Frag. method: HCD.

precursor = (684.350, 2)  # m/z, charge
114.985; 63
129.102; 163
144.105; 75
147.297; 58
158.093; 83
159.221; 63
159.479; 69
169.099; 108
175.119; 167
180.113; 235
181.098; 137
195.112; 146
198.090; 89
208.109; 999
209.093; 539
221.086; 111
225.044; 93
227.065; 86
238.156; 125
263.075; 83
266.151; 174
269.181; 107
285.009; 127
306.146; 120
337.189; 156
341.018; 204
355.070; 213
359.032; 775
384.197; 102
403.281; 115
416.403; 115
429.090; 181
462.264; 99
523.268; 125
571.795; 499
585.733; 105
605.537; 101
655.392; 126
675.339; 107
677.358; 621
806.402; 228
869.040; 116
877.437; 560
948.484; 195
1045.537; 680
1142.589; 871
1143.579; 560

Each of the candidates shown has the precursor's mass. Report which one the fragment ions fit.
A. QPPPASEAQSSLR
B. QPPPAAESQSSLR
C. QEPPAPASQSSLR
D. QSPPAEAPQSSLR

Best fit: B
Matched b and y ions stand at 8 for A, 10 for B, 3 for C and 2 for D.

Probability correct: 0.99
Annotated peaks: [(158.093, "y1-17"), (169.099, "PA internal"), (175.119, "y1"), (195.112, "PP internal"), (208.109, "b2-18"), (209.093, "b2-17"), (266.151, "PPA internal"), (306.146, "b3-17"), (337.189, "PPAA internal"), (462.264, "y4"), (523.268, "y10^2+"), (571.795, "y11^2+"), (675.339, "prec-18^2+"), (677.358, "y6"), (806.402, "y7"), (877.437, "y8"), (948.484, "y9"), (1045.537, "y10"), (1142.589, "y11")]